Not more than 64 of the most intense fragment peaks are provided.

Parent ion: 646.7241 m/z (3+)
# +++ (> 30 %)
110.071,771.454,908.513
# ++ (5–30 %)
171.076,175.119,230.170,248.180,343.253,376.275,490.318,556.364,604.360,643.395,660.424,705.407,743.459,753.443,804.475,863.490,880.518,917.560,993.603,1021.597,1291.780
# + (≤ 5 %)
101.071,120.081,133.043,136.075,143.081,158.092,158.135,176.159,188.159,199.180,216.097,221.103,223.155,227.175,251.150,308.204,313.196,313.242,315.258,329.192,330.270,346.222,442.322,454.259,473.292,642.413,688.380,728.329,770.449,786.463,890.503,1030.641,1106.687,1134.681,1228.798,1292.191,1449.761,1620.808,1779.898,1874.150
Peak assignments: 376.275: y1, 490.318: y2, 604.360: y3, 705.407: y4, 804.475: y5, 917.560: y6, 1030.641: y7, 343.253: b1, 442.322: b2, 556.364: b3, 643.395: b4, 771.454: b5, 908.513: b6, 1021.597: b7, 1134.681: b8, 473.292: y2-NH3, 688.380: y4-NH3, 786.463: y5-H2O, 753.443: b5-H2O, 890.503: b6-H2O, 315.258: a1, 743.459: a5, 880.518: a6, 993.603: a7, 1106.687: a8, 199.180: internal LI-CO, 216.097: internal SQ, 223.155: internal HL-CO, 227.175: internal LI, 251.150: internal HL, 101.071: immonium Q, 110.071: immonium H, 230.170: cleaved tag
Best candidate: [TMT6plex]-IVNSQHLIVTNNK[TMT6plex], secure
Modifications: a TMT 6/10/11-plex tag on the N-terminus and a TMT 6/10/11-plex tag on K13
Molecular formula: C80[13C]8H150N22[15N]2O24
Calculated monoisotopic mass: 1937.1464 Da
Matched intensity: 84%
Bonds covered: 12 of 12
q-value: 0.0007
Observed mass: 1937.150 Da

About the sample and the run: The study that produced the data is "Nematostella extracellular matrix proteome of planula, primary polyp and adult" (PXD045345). Biological source: Nematostella vectensis. Sample details: material: decellularized mesoglea (extracellular matrix). The sample was digested using trypsin. Spectra were acquired on Q Exactive.